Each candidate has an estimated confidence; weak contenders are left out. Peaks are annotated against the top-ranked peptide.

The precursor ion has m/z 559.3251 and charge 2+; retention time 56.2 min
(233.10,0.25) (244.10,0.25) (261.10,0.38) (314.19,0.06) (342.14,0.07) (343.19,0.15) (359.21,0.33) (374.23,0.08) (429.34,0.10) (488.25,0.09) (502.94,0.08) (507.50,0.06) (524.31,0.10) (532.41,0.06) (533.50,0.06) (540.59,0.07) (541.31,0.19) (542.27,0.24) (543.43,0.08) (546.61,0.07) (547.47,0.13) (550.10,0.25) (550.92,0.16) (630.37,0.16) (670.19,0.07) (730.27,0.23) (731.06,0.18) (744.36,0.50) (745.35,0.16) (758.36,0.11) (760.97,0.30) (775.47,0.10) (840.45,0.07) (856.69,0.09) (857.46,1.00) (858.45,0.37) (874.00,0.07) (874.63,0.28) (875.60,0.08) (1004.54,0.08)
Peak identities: {"244.10": "y2 +PK", "343.19": "y3 +V", "630.37": "y6 +GMV", "744.36": "y7 +N", "857.46": "y8 +I", "429.34": "y8++", "1004.54": "y9 +F", "502.94": "y9++", "261.10": "b2 +IF", "374.23": "b3 +I", "488.25": "b4 +N", "775.47": "b7 +GMV", "840.45": "y8-NH3", "758.36": "b7-NH3", "233.10": "a2", "550.10": "precursor-H2O++", "745.35": "y7 M+1", "858.45": "y8 M+1"}
Rank 1: IFINGMVVPK - secure
Modifications: none
Molecular formula: C53H88N12O12S
Calculated mass: 1116.6365 Da
Precursor error: -0.8 ppm
Precursor neutral mass: 1116.636 Da
Order not fixed by the main ion series: G5-V7, P9-K10

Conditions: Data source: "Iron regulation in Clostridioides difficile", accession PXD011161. Sample origin: Clostridioides difficile 050-P50-2011. Proteolysis was carried out with trypsin. Instrument: LTQ Orbitrap Elite (fragmentation by CID). Low-resolution MS/MS; allow 0.5 m/z on fragment masses.